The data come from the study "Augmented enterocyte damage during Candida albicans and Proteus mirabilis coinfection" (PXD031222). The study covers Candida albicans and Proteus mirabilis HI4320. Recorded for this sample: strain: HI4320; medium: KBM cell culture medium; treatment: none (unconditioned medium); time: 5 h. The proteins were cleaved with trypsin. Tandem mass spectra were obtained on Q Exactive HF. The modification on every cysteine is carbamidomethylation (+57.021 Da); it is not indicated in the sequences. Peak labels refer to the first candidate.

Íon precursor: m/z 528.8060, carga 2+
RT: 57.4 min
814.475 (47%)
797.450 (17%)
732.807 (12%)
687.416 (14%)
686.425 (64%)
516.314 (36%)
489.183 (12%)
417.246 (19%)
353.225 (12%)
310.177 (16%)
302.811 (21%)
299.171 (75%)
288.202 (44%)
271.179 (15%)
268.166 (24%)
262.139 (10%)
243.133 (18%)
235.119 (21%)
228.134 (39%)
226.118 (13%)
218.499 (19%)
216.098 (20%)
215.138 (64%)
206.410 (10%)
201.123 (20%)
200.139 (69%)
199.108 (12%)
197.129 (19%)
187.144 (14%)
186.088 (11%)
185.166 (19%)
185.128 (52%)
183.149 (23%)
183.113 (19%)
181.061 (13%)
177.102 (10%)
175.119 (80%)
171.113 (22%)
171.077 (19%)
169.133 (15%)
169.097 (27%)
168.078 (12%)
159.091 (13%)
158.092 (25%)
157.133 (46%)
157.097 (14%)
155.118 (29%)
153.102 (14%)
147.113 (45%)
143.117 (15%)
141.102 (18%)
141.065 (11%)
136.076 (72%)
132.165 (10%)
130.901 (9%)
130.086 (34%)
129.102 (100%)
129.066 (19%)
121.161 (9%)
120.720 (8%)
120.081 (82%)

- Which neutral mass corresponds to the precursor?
  1055.597 Da, i.e. (m/z − 1.00728) × 2.

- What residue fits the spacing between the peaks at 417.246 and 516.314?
  The match is valine (V): gap 99.068, residue mass 99.068.

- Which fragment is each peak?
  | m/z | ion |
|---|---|
| 158.092 | y1-NH3 |
| 175.119 | y1 |
| 215.138 | a2 |
| 243.133 | b2 |
| 271.179 | y2-NH3 |
| 288.202 | y2 |
| 299.171 | int QGL |
| 417.246 | y3 |
| 516.314 | y4 |
| 686.425 | y6 |
| 797.450 | y7-NH3 |
| 814.475 | y7 |

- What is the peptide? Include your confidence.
  LEQGLVELR
Reliability: 99%

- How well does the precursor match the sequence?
  Since the calculated m/z is 528.8060, the error works out to -0.1 ppm.

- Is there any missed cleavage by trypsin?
  No.